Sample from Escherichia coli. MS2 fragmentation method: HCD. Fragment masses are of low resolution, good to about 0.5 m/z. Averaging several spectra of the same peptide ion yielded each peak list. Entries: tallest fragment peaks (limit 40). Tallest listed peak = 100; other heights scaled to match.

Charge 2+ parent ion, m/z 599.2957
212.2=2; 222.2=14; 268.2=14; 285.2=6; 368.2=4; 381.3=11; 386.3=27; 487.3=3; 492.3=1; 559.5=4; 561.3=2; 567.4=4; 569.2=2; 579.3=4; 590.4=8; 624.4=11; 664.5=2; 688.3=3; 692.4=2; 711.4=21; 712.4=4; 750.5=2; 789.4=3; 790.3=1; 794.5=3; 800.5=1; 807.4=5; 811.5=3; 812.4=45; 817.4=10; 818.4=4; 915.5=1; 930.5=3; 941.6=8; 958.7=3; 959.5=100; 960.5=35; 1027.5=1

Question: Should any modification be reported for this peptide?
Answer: Yes, specifically a heavy SILAC label on L9.

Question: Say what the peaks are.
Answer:
222.2,b2-NH3+
368.2,b3-H2O+
381.3,y3+
386.3,b3+
487.3,b4+
492.3,y4-H2O+
567.4,y5+
590.4,parent-H2O++
624.4,y6+
688.3,b7+
711.4,y7+
712.4,y7+ isotope
789.4,a8+
794.5,y8-H2O+
812.4,y8+
817.4,b8+
818.4,b8+ isotope
941.6,y9-H2O+
959.5,y9+
960.5,y9+ isotope

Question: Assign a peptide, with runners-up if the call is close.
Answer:
* THFTSGGEL(+6)DK | very high, 99%

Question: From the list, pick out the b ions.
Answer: b3, b4, b7 and b8.